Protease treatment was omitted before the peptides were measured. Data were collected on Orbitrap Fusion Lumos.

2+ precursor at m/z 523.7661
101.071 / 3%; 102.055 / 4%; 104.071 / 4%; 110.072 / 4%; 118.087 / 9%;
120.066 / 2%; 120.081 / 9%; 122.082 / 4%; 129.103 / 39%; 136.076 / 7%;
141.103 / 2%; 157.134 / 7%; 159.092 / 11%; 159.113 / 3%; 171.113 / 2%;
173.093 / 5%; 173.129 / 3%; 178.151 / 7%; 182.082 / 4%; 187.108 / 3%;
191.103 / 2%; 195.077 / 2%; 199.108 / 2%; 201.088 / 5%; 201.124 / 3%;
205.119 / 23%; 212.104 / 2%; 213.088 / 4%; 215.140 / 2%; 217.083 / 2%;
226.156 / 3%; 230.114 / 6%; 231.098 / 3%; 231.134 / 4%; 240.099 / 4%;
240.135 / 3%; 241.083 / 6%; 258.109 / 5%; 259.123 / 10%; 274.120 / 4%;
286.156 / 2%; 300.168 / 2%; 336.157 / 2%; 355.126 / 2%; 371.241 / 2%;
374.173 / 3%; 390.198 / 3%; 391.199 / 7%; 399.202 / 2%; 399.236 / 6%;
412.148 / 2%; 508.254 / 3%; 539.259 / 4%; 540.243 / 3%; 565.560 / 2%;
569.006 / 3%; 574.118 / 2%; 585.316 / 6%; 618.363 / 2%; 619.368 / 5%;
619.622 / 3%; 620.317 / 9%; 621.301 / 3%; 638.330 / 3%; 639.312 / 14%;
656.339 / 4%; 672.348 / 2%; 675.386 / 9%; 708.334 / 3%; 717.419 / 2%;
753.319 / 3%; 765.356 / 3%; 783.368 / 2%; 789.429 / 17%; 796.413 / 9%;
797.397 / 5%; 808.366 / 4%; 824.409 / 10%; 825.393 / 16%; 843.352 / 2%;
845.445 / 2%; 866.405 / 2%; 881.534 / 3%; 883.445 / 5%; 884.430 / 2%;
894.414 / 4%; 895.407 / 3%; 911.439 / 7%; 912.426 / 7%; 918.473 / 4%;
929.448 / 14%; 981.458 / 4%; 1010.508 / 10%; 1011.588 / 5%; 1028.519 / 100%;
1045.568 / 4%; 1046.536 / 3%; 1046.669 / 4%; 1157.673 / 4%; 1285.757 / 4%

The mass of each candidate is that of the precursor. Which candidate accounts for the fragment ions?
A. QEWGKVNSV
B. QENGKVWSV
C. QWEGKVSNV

Answer: B
Matched b and y ions by option: 6 for A, 10 for B and 3 for C.

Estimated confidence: very high
Fragment matches: {"y1+": 118.09, "y2+": 205.12, "y3+": 391.20, "y5+": 618.36, "y6+": 675.39, "y7+": 789.43, "y8+": 918.47, "b2+": 258.11, "b6+": 656.34, "b8+": 929.45, "y2-H2O+": 187.11, "b2-H2O+": 240.10, "b2-NH3+": 241.08, "b3-NH3+": 355.13, "b4-NH3+": 412.15, "b5-H2O+": 539.26, "b5-NH3+": 540.24, "b6-H2O+": 638.33, "b6-NH3+": 639.31, "b7-H2O+": 824.41, "b7-NH3+": 825.39, "b8-H2O+": 911.44, "b8-NH3+": 912.43, "a1+": 101.07, "a2+": 230.11, "p+": 1046.54, "int(NGK)": 300.17, "int(NGKV)": 399.24, "imm E": 102.06, "imm W": 159.09}